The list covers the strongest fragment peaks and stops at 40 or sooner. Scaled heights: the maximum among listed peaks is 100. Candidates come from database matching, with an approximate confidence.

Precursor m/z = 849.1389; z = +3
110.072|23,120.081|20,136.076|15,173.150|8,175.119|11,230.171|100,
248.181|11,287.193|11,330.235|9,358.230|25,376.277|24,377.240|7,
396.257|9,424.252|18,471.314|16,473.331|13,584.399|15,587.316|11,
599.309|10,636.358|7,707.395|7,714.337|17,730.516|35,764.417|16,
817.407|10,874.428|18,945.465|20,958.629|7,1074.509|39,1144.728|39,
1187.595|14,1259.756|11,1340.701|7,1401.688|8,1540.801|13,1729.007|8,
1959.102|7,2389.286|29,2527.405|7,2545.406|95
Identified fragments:
ion	m/z
y1+ +K(tmt)	376.277
y4+ +VVR	730.516
y6+ +LD	958.629
y8+ +SV	1144.728
y9+ +D	1259.756
y14+	1729.007
y16+ +TE	1959.102
b1+ +(tmt)-G	287.193
b2+ +H	424.252
b3+ +Y	587.316
b5+ +TE	817.407
b6+ +G	874.428
b7+ +A	945.465
b8+ +E	1074.509
b9+ +L	1187.595
b11+ +VD	1401.688
a2+	396.257
prec+	2545.406
H immonium	110.072
Y immonium	136.076
cleaved tag	230.171
Interpretation: (tmt)-GHYTEGAELVDSVLDVVRK(tmt)
Assignment confidence: high
Modified residues: a TMT 6/10/11-plex tag on the N-terminus and a TMT 6/10/11-plex tag on K19 | Elemental formula: C107[13C]8H187N27[15N]2O35 | Calculated monoisotopic mass: 2544.3953 Da | Error: -0.2 ppm | Intensity explained: 68% | Bond coverage: 13 of 18

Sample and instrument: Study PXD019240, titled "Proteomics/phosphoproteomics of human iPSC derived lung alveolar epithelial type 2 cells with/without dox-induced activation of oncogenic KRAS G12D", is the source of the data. In terms of species, the sample is from Homo sapiens. Recorded for this sample: strain: iPSC line with NKX2-1 GFP and SFTPC tdTomato reporters; material: iPSC-derived alveolar epithelial type 2 cells; genotype: doxycycline-inducible KRAS G12D in AAVS1; extract: whole proteome; tmt mix: doxycycline vs vehicle. Digestion: trypsin. Measurements were performed with Q Exactive HF-X as the instrument. Where isotope peaks gave a fragment's charge, it was converted to its singly charged m/z.